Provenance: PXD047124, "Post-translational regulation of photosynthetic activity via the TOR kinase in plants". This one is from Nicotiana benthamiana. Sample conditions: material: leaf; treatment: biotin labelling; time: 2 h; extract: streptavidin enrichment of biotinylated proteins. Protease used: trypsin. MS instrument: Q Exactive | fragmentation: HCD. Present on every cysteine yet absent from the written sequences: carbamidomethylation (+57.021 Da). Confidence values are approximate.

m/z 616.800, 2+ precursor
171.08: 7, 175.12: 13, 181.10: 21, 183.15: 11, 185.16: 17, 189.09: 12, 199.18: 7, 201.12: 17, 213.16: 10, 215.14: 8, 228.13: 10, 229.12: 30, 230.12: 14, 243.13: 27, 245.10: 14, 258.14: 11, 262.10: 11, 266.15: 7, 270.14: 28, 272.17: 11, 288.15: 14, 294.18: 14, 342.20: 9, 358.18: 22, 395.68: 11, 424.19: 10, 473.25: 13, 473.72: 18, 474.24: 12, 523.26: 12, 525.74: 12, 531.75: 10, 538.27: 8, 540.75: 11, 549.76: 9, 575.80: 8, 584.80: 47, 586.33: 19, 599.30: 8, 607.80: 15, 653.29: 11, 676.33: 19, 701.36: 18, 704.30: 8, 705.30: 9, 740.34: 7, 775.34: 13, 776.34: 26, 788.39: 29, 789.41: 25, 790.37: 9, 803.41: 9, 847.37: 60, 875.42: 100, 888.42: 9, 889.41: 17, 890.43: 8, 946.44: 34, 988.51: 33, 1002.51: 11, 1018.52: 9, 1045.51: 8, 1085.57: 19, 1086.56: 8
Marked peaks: 175.12 (y1 +R), 272.17 (y2 +P), 473.25 (y4 +SN), 586.33 (y5 +L), 701.36 (y6 +D), 788.39 (y7 +S), 875.42 (y8 +S), 988.51 (y9 +I), 1085.57 (y10 +P), 245.10 (b2 +M[+15.9949]P), 358.18 (b3 +I), 181.10 (b2-CH4SO), 294.18 (b3-CH4SO), 584.80 (precursor-CH4SO++), 607.80 (precursor-H2O++), 270.14 (int(ISS-H2O)), 288.15 (int(ISS))
Sequence: M[+15.9949]PISSDLSNPR
ID confidence: very high, 99%
Other candidates: -
Modifications: oxidation on M1 | Calculated mass: 1231.5867 Da | Matched intensity: 40% | Cleavages seen: 9 of 10 | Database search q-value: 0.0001 | Measured neutral mass: 1231.585 Da